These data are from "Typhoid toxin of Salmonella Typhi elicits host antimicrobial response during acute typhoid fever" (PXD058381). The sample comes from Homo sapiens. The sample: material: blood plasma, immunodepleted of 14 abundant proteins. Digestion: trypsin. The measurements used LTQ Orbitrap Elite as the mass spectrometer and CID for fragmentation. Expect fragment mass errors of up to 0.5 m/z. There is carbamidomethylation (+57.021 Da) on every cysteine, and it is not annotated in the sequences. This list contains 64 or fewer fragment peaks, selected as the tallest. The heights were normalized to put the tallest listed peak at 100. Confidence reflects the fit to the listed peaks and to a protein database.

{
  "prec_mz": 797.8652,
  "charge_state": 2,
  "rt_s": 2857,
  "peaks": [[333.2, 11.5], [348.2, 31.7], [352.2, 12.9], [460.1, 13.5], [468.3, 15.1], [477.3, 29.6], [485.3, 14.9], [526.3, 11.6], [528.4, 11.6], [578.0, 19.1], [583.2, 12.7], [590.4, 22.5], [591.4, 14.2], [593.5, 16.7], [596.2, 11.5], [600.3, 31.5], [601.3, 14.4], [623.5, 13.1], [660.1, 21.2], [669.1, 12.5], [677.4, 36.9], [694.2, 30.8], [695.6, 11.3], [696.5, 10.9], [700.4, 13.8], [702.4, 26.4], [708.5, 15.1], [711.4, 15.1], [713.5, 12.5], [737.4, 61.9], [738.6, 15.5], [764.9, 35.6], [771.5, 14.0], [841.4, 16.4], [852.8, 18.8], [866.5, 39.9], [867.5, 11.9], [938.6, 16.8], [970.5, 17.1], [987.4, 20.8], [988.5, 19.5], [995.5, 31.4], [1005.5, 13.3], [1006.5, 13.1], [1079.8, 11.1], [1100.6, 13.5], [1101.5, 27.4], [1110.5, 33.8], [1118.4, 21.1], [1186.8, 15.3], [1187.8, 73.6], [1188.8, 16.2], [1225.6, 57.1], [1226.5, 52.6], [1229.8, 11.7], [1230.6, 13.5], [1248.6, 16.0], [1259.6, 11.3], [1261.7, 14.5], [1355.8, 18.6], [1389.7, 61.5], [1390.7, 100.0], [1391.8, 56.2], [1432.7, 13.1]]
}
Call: (+27.99)-VNKDDEEFIESNK
How sure: 75%
Also possible: VNK(+27.99)DDEEFIESNK [15%]
Protein match: Ceruloplasmin (CP, P00450)
Protein positions: 945-957
Organism: Homo sapiens
Neutral mass: 1593.716 Da
Peak labels (first sequence):
m/z 348.2: y3
m/z 352.2: b3-H2O
m/z 468.3: b4-NH3
m/z 477.3: y4
m/z 485.3: b4
m/z 583.2: b5-NH3
m/z 590.4: y5
m/z 600.3: b5
m/z 601.3: b5 13C
m/z 677.4: y11++
m/z 711.4: b6-H2O
m/z 737.4: y6
m/z 738.6: y6 13C
m/z 841.4: b7-NH3
m/z 866.5: y7
m/z 867.5: y7 13C
m/z 987.4: b8-H2O
m/z 995.5: y8
m/z 1005.5: b8
m/z 1101.5: b9-NH3
m/z 1110.5: y9
m/z 1118.4: b9
m/z 1225.6: y10
m/z 1226.5: y10 13C
m/z 1230.6: b10-NH3